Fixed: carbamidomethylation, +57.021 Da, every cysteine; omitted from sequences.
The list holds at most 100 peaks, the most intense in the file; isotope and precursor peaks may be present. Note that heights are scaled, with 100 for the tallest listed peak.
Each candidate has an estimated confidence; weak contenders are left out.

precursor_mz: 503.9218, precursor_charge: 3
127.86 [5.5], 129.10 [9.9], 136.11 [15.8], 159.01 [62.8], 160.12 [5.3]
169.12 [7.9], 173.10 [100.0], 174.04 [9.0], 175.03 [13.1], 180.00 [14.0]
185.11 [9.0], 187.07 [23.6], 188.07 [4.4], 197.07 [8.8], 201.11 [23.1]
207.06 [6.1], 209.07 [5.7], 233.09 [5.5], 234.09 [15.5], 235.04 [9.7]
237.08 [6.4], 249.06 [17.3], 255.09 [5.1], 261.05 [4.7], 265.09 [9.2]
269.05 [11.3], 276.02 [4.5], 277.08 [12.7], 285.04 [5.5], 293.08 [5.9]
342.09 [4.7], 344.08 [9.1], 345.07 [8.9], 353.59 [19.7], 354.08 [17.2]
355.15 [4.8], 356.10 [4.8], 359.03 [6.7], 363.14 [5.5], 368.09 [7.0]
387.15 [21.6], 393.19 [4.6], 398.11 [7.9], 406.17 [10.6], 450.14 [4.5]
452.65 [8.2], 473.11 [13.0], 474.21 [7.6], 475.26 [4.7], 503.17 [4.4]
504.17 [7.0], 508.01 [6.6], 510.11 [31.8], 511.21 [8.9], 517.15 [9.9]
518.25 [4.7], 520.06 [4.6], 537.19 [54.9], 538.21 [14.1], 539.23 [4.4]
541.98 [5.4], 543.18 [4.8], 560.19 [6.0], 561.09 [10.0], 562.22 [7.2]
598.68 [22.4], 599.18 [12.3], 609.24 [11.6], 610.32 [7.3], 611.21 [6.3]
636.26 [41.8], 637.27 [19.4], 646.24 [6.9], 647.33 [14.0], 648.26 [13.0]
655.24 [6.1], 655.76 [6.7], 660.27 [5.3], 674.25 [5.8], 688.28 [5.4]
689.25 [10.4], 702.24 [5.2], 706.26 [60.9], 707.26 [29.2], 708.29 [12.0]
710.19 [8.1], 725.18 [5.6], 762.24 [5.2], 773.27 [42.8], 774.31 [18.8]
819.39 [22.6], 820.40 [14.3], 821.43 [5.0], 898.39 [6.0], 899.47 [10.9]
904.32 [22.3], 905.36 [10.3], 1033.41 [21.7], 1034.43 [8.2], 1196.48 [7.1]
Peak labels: Imm-Y 136.11; a2 173.10; y1 175.03; b2 201.11; y5(2+) 269.05; y2 276.02; y7(2+) 387.15; y3-17 406.17; y8(2+) 452.65; y9(2+) 517.15; y5 537.19; y5 13C 538.21; y10(2+) 598.68; y6 636.26; y6 13C 637.27; y11(2+) 655.24; y7 773.27; y7 13C 774.31; y8 904.32; y8 13C 905.36; y9 1033.41; y9 13C 1034.43; y10 1196.48
Proposed peptide: TVIYEMHVGGFTR [0.99]
Calculated mass: 1508.7446 Da | Mass error: -0.7 ppm | Intensity explained: 39% | Cleavages seen: 9 of 12 | Protein: Glycogen debranching enzyme GlgX (Tery_1895, Q114C4) | Protein positions: 156-168 | Organism: Trichodesmium erythraeum

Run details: The material is from Trichodesmium erythraeum IMS101. The sample: strain: IMS101. The proteins had been digested by trypsin. Spectra were acquired on Orbitrap Fusion. Fragment tolerance: 0.5 m/z.